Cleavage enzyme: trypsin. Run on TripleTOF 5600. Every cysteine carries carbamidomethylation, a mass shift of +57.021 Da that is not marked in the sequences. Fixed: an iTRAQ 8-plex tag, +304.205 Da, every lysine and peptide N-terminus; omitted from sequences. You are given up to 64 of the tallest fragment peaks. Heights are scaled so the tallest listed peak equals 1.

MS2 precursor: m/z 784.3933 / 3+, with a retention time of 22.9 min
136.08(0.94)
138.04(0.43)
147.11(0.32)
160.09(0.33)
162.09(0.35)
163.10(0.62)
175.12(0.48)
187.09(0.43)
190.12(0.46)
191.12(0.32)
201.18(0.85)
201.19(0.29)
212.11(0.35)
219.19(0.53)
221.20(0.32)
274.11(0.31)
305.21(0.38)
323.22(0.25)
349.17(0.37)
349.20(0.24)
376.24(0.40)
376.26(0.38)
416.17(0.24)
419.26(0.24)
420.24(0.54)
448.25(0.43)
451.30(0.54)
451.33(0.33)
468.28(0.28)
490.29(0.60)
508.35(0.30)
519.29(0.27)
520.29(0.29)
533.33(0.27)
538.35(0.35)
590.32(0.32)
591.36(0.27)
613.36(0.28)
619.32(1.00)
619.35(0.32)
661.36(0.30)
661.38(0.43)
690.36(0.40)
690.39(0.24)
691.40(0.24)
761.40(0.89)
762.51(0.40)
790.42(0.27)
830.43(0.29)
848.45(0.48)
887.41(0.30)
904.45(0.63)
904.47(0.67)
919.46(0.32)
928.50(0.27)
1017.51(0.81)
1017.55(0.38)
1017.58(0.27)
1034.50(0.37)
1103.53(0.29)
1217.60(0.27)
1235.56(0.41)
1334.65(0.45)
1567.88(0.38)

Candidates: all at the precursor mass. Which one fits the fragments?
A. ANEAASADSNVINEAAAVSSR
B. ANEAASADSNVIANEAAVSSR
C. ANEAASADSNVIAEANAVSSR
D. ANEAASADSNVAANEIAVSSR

A

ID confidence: 0.99
Matched peaks: [(175.12, "y1"), (305.21, "cleaved tag"), (376.24, "b1"), (448.25, "y4"), (490.29, "b2"), (519.29, "y5"), (590.32, "y6"), (619.32, "b3"), (661.36, "y7"), (761.40, "b5"), (790.42, "y8"), (830.43, "b6-H2O"), (848.45, "b6"), (887.41, "y9-NH3"), (904.45, "y9"), (919.46, "b7"), (1017.55, "y10"), (1034.50, "b8"), (1103.53, "b9-H2O"), (1235.56, "b10"), (1334.65, "b11")]